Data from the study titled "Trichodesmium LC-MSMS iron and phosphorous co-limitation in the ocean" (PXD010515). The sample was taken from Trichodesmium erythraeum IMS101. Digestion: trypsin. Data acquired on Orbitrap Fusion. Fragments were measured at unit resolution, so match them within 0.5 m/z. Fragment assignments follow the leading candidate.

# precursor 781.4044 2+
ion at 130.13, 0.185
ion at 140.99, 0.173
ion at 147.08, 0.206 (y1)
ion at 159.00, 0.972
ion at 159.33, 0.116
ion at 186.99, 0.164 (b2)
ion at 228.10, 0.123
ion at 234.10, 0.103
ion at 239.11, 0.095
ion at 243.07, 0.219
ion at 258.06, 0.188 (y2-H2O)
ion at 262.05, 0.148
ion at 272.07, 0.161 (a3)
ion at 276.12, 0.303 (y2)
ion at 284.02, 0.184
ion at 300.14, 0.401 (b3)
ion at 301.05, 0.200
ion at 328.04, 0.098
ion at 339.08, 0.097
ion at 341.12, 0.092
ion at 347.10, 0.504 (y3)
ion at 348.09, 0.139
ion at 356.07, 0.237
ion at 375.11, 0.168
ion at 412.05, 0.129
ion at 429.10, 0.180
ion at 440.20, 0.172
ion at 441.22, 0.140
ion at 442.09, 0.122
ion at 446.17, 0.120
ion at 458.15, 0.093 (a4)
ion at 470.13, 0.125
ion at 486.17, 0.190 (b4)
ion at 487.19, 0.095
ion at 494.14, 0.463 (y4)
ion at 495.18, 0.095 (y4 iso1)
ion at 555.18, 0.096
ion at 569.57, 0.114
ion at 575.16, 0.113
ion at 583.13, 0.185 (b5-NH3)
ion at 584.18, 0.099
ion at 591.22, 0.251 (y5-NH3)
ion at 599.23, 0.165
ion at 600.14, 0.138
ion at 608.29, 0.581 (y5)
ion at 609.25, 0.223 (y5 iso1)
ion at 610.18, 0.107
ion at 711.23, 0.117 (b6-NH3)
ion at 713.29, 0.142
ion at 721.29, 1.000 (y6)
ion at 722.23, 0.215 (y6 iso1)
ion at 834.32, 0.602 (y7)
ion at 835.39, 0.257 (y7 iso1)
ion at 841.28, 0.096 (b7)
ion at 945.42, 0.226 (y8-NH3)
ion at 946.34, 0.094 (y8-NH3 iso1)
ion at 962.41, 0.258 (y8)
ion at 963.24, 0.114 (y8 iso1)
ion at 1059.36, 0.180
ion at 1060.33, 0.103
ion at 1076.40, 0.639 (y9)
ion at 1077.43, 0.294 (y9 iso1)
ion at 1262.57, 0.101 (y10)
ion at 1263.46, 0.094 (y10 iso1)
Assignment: ADLWNQILNFAEK
Est. probability: 99%
Also possible: none
Mods: none
Formula: C72H108N18O21
Monoisotopic mass: 1560.7936 Da
Error: +0.4 ppm
Backbone bonds with an ion: 11 of 12
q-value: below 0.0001
Protein match: inositol-phosphate phosphatase (Tery_4756, Q10VL4)
Location: 2-14
Taxon: Trichodesmium erythraeum
Order not fixed by the main ion series: A1-D2